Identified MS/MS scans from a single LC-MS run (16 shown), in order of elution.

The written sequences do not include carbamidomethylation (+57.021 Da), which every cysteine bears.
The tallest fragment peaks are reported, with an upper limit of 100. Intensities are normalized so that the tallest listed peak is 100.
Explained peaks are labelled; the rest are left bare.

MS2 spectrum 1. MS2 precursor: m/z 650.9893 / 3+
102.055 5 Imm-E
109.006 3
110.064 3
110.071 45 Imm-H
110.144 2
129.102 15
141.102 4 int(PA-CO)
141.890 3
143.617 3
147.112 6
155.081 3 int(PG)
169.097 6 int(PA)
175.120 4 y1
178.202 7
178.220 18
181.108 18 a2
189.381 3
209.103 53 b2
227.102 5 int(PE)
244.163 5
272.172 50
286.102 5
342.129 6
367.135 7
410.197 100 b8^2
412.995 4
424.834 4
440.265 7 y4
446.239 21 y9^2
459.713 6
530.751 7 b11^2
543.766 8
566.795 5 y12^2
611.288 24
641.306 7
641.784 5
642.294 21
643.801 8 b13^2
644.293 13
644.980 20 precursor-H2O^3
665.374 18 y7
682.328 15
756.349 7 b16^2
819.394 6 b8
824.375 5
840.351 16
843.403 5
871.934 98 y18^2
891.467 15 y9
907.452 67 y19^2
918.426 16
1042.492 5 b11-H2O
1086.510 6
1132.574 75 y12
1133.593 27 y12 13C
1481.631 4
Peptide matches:
- HAGGQRPDPGSPEGPAPPAR, 0.90
Calculated mass: 1949.9456 Da
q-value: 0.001

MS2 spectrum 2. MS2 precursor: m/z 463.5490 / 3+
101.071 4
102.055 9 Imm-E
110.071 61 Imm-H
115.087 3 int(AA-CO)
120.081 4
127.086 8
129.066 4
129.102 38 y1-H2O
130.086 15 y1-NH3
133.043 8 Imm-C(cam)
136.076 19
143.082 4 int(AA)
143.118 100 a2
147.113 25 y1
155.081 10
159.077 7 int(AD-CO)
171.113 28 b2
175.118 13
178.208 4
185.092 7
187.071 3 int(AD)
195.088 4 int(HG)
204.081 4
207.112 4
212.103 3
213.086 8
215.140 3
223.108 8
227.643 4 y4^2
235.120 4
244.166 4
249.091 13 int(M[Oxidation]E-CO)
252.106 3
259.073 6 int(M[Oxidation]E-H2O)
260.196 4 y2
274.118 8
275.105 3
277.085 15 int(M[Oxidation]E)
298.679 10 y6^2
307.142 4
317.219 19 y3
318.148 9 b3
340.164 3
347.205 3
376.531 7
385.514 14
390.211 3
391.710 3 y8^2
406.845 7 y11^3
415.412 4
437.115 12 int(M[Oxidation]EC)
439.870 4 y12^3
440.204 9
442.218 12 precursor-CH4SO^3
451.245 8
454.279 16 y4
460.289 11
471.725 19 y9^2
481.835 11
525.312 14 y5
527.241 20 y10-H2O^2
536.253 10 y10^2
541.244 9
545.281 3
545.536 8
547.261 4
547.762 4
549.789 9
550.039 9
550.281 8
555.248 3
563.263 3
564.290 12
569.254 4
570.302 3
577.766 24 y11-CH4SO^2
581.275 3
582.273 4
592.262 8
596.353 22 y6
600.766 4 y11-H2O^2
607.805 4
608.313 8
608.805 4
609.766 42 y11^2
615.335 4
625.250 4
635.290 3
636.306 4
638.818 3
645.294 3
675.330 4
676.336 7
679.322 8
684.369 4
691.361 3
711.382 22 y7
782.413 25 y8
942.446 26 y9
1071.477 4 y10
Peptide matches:
- AVM[Oxidation]ECADAAHGLK, 0.99
Calculated mass: 1387.6224 Da
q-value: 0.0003

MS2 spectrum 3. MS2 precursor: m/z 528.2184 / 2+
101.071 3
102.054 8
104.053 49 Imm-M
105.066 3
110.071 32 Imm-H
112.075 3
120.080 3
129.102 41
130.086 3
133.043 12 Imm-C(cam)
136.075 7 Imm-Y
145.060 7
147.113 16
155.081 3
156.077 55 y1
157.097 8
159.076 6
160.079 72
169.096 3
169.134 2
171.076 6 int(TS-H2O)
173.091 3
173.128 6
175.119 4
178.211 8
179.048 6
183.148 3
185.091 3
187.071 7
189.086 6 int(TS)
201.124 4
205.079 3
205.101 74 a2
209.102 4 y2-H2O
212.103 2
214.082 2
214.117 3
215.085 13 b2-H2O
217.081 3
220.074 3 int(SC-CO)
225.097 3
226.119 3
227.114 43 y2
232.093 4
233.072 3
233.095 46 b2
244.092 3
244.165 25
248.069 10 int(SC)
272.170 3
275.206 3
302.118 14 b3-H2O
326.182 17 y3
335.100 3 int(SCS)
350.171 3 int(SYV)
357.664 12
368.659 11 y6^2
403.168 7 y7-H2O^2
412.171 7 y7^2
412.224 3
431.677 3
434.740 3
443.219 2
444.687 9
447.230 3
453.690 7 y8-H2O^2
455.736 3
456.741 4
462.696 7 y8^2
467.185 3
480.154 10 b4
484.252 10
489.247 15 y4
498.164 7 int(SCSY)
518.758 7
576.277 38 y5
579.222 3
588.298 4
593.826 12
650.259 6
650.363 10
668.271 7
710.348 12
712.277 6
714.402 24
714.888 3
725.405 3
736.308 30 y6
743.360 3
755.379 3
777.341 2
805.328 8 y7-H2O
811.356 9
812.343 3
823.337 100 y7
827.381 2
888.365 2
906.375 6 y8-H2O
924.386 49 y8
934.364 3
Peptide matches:
- MTSCSYVAH, 0.99
Calculated mass: 1054.4212 Da
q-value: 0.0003

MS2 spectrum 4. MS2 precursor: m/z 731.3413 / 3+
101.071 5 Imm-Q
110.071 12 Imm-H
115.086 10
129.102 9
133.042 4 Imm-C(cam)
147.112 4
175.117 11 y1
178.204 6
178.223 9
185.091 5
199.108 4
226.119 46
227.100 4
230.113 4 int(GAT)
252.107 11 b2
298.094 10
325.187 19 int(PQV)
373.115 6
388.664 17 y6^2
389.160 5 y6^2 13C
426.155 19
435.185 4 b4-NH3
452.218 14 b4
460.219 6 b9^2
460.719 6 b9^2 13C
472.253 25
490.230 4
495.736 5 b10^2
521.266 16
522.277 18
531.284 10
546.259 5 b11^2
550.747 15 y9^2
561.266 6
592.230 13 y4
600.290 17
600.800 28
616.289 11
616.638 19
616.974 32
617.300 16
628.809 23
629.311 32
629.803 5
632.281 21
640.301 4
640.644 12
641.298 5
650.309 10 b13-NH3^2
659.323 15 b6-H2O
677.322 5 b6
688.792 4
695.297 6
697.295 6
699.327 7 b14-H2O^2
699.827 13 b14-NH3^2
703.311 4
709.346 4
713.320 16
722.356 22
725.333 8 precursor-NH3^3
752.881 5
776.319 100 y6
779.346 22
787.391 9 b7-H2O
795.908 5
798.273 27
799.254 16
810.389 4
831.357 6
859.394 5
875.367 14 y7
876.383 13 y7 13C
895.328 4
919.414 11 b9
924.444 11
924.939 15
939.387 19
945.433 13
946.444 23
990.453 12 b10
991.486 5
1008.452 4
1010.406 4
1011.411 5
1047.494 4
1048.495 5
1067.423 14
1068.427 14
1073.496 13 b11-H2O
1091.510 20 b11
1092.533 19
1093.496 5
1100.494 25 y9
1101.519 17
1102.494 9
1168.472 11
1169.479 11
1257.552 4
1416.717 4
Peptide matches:
- NHLSPQQGGATPQVPSPCCR isolated at M+1, 0.85
Calculated mass: 2190.0059 Da

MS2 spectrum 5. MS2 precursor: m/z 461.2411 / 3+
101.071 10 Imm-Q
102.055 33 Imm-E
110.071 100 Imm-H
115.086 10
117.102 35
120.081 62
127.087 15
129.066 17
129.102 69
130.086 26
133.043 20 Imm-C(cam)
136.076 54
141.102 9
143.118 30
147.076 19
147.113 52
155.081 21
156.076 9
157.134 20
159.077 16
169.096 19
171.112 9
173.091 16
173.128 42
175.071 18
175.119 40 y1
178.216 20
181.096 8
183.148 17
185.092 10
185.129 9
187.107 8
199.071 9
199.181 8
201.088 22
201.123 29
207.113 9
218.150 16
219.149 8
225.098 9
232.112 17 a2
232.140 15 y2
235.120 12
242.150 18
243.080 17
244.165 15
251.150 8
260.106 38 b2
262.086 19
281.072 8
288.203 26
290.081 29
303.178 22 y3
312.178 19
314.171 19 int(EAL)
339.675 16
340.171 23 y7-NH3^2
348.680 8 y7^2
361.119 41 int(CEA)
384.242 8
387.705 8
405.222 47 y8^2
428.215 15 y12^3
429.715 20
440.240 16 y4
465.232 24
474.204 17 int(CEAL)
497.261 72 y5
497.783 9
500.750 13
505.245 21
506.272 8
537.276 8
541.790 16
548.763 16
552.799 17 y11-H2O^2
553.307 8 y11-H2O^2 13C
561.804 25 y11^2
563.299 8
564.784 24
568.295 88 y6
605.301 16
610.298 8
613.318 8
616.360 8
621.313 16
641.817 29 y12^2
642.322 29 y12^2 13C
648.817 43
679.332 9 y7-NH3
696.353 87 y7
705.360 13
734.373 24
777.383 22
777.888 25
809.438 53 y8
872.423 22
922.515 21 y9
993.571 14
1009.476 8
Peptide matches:
- VCEALLQAGHAGR, 0.99
Calculated mass: 1380.6932 Da
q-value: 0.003

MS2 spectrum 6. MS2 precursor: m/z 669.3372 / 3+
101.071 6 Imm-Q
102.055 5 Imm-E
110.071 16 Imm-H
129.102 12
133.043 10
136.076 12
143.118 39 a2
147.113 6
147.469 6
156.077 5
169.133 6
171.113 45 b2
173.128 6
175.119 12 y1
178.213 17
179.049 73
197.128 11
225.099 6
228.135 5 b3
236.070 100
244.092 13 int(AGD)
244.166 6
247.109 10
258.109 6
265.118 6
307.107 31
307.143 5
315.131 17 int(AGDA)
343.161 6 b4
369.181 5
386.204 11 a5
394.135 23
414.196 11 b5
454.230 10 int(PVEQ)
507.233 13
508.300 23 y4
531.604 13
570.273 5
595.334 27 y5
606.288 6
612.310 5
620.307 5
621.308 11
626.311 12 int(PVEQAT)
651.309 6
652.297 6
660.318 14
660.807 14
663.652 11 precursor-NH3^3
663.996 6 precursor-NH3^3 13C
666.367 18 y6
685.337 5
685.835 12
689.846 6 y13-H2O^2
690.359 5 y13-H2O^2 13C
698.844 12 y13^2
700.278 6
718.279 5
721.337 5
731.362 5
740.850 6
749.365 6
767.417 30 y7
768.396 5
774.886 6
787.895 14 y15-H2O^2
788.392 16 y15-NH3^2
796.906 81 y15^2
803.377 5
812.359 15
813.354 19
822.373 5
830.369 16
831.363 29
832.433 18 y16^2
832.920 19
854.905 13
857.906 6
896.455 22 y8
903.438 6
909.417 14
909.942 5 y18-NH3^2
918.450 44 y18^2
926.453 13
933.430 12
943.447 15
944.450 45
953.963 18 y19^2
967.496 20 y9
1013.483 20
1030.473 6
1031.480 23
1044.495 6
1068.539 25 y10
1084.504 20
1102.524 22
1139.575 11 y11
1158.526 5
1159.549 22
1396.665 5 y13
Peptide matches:
- VAGDAPVEQATAETASPVHR, 0.99
Calculated mass: 2004.9865 Da
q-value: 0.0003

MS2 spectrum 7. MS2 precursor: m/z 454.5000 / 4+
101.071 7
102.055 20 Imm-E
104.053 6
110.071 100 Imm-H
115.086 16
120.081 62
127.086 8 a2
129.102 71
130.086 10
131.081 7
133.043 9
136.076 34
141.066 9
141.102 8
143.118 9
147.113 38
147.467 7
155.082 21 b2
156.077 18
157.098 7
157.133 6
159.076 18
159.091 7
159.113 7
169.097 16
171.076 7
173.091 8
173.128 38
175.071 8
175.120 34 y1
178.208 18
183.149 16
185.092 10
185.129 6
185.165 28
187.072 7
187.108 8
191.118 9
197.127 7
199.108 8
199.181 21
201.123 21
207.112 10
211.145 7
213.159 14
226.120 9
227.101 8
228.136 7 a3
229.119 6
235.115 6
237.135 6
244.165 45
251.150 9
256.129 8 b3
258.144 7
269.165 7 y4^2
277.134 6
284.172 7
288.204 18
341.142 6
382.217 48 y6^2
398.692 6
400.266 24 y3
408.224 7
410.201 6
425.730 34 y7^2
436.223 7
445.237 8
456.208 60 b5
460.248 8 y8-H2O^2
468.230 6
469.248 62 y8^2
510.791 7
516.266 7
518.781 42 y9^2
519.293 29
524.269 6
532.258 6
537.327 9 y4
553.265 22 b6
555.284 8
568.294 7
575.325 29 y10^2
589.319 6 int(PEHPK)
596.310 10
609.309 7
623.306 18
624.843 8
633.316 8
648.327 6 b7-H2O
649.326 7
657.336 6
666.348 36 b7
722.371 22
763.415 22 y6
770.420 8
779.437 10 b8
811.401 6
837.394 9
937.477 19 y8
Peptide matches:
- PGTAEPLLVSSPEHPKR, 0.99
Calculated mass: 1813.9686 Da
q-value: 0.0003

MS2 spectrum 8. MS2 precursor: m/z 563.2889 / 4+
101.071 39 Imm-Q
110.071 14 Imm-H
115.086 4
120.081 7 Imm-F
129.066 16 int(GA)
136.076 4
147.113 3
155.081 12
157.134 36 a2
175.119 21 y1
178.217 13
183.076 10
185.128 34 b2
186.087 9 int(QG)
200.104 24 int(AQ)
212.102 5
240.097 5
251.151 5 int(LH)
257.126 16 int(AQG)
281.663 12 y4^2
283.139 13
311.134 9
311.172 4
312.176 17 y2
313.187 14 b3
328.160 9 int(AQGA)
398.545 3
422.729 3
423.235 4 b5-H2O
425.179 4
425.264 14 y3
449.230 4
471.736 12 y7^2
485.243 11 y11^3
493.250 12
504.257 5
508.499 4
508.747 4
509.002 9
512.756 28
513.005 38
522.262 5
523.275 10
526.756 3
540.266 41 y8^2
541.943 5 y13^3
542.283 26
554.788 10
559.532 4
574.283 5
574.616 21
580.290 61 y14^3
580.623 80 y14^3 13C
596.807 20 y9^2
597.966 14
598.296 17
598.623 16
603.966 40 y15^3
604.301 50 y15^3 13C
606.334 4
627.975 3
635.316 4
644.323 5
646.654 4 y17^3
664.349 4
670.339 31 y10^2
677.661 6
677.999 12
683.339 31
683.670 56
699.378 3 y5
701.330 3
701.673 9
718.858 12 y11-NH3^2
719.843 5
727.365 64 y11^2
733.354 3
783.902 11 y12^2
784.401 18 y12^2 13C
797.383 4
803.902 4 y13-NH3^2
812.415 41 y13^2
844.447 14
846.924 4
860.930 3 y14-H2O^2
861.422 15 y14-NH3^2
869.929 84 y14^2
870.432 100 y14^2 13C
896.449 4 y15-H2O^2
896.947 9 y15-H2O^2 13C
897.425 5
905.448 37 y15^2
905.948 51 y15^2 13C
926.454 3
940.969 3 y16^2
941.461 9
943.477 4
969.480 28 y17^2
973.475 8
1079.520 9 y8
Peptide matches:
- IAQGAAN[Deamidated]GINFLHENHHIHR, 0.99
Calculated mass: 2249.1202 Da

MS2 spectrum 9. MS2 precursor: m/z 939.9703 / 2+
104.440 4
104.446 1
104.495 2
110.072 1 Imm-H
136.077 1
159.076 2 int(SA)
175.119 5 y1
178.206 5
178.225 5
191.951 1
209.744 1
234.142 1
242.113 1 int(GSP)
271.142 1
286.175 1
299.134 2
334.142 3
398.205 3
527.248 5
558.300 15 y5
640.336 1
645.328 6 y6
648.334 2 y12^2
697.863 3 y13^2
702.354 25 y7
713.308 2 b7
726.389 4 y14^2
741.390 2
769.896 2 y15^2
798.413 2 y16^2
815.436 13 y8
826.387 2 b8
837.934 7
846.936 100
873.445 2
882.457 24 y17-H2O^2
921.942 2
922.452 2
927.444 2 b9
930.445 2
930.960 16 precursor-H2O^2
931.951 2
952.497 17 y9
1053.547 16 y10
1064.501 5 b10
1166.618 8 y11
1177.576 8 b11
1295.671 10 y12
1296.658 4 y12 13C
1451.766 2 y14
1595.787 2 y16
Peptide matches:
- PWGSGVELTHLGSPSAQR, 0.90
Calculated mass: 1877.9384 Da
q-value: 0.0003

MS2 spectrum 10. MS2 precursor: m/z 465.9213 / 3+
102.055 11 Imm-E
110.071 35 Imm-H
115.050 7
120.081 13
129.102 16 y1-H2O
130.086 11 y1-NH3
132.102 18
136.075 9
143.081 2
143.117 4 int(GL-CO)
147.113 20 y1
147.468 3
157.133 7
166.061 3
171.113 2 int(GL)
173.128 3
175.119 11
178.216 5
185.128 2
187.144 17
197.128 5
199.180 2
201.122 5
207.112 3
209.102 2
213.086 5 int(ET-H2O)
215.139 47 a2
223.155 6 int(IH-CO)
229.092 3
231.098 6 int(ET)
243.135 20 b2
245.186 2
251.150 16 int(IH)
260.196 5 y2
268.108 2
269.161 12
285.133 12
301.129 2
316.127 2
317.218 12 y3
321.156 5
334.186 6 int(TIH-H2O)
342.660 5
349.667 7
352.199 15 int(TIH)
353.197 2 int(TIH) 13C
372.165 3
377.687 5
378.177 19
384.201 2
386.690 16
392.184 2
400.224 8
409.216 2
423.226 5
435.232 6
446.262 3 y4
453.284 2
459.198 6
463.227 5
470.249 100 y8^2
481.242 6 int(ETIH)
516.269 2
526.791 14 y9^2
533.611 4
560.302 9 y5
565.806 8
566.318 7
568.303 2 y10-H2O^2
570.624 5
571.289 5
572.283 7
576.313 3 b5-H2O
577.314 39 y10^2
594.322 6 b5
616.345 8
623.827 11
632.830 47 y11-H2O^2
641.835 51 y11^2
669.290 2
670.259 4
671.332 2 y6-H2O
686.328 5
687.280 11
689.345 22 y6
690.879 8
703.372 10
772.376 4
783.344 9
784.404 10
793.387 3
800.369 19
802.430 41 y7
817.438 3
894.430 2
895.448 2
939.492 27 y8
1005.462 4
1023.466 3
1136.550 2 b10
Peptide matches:
- LETIHLENEGLK, 0.99
Calculated mass: 1394.7405 Da
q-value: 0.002

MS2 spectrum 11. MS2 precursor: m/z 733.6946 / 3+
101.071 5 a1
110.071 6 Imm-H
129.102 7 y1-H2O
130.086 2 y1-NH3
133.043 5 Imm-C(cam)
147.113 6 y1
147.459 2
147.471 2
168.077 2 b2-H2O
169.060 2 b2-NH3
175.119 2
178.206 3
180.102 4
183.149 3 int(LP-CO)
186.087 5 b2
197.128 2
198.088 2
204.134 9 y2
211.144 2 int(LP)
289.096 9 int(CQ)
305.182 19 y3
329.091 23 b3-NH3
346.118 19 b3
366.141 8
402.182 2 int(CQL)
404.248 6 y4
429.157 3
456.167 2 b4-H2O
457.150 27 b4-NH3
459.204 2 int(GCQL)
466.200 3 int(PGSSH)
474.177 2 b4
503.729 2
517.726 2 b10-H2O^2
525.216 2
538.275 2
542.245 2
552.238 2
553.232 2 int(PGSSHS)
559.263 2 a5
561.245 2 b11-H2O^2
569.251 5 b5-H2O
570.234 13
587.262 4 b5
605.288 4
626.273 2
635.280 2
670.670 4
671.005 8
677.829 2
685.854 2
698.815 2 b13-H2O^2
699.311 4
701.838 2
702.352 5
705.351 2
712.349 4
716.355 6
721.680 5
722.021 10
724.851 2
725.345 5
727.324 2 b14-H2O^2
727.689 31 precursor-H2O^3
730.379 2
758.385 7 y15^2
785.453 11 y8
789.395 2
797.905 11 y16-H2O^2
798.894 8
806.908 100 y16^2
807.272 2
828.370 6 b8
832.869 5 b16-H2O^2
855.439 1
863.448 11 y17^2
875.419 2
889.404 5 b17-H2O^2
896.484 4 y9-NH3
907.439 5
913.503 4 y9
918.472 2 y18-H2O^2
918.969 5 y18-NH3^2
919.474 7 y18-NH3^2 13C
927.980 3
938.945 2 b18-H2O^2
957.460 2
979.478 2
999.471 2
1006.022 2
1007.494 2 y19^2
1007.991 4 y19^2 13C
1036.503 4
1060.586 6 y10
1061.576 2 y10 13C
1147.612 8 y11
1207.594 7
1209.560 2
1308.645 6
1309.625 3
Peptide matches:
- QGCQLPGSSHSFQGPNLVTGK, 0.99
Calculated mass: 2198.0539 Da
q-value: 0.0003

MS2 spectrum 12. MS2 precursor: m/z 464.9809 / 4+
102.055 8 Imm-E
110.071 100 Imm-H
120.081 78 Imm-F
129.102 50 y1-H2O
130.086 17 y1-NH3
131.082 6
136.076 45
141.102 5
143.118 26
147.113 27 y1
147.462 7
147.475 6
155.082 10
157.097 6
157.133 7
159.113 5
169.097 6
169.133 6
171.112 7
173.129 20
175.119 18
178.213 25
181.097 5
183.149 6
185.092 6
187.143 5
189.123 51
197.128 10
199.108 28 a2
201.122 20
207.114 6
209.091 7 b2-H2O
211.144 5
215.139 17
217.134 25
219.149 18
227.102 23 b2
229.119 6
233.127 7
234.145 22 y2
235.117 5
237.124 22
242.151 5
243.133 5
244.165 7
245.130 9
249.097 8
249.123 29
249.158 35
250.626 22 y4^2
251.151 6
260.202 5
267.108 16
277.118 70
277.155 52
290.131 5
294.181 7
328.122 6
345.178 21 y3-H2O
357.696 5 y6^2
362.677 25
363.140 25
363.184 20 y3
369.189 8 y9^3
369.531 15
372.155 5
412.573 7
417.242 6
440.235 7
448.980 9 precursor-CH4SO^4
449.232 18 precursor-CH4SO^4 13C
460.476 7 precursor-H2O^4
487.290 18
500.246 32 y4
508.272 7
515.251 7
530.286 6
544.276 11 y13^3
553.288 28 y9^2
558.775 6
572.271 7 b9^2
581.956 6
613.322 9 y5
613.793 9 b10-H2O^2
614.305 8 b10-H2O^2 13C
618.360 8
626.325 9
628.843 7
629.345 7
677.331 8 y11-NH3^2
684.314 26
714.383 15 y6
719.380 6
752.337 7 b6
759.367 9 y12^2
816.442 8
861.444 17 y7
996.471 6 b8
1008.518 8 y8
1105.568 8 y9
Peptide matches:
- PELM[Oxidation]QHPFFTLHESK, 0.99
Calculated mass: 1855.8927 Da
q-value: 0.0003

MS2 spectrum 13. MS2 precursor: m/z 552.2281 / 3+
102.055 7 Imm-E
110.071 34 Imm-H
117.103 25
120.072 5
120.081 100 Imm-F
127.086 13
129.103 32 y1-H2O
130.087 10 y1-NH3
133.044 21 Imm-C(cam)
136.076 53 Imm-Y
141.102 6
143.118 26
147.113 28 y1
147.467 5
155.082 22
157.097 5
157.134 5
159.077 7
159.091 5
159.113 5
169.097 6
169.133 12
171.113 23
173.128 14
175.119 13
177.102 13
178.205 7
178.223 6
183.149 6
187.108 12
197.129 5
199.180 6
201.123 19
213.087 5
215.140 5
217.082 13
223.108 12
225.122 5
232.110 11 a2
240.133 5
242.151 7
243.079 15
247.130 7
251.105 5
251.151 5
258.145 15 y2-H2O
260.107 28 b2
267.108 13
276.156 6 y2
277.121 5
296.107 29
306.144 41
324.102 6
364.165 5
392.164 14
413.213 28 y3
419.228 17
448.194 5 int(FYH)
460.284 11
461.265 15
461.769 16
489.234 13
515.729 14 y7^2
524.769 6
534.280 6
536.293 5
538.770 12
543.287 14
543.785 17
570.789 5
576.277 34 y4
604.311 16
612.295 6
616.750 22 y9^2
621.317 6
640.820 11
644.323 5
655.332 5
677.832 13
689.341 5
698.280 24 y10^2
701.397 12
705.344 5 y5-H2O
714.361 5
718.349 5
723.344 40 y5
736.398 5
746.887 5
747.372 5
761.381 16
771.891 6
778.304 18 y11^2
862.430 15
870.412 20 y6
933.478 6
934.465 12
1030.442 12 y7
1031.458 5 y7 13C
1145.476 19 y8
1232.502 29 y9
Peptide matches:
- VCYSDCFFYHEK, 0.99
Calculated mass: 1653.6592 Da
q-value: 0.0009

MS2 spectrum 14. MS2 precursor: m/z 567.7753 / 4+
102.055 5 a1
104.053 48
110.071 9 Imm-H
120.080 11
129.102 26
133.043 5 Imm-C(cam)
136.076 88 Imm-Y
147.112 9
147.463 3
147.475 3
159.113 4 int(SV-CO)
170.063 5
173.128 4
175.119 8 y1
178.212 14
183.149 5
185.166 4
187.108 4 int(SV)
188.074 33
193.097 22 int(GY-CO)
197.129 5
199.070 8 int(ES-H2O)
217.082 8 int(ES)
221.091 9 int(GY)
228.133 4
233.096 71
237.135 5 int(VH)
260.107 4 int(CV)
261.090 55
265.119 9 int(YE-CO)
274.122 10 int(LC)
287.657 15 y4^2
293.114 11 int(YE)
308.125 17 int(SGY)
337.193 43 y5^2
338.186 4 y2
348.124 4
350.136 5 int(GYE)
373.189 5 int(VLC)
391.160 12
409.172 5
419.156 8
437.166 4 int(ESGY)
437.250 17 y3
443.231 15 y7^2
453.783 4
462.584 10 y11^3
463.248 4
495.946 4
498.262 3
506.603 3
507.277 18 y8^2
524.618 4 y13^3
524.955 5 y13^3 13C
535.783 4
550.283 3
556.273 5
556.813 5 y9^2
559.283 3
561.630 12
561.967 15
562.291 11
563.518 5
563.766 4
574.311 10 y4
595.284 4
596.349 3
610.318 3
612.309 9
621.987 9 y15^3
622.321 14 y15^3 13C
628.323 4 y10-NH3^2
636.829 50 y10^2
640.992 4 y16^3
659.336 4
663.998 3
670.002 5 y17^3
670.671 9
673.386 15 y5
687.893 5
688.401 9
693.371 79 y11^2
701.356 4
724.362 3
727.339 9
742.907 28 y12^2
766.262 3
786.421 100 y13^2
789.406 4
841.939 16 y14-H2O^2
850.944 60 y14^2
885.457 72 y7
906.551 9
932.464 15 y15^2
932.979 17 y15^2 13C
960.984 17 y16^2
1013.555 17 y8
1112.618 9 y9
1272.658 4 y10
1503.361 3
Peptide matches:
- EESGYESVLCVKPDVHVYR isolated at M+2, 0.90
Calculated mass: 2265.0736 Da

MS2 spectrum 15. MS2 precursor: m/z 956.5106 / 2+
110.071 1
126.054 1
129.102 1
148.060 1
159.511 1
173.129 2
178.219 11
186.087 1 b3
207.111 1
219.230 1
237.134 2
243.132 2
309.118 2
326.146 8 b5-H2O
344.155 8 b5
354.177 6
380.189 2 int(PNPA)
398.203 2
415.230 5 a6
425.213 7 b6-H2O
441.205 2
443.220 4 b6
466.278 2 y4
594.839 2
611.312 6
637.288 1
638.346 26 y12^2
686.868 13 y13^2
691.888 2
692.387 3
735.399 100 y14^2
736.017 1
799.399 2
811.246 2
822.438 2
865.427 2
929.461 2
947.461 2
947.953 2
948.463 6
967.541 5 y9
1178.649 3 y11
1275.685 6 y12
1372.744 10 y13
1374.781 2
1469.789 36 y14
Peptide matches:
- AGGASVPPPPNPAVSFPPPR, 0.90
Calculated mass: 1911.0003 Da
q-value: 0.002

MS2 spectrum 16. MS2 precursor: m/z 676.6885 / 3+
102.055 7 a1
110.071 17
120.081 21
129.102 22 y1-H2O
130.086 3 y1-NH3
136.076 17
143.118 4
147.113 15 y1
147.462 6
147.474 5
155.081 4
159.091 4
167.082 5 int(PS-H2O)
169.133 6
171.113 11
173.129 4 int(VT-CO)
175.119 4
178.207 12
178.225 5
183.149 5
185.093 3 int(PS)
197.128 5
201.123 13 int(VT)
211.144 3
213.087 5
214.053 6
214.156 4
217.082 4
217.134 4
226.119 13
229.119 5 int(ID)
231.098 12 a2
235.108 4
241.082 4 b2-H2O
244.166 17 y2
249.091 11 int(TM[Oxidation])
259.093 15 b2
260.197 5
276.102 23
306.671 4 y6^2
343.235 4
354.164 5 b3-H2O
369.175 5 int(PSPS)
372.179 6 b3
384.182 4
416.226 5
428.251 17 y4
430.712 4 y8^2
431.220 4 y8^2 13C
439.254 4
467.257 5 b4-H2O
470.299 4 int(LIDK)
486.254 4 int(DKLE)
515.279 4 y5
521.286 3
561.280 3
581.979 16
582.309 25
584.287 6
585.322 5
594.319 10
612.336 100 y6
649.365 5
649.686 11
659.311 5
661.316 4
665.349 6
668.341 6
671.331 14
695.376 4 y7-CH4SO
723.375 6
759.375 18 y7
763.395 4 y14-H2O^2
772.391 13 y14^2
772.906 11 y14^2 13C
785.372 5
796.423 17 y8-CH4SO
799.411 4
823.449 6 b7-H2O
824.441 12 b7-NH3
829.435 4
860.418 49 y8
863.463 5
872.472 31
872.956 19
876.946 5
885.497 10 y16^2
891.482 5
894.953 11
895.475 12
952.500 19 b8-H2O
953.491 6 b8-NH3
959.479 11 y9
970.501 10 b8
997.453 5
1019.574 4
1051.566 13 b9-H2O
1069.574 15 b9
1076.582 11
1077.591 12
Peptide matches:
- EELIDKLEVVTM[Oxidation]PSPSPK, 0.99
Calculated mass: 2027.0497 Da
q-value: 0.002

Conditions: Sample conditions: run type: standard; material: synthetic tryptic peptide pool. Precursors were fragmented using HCD; instrument: Orbitrap Fusion ETD. Material: synthetic peptides.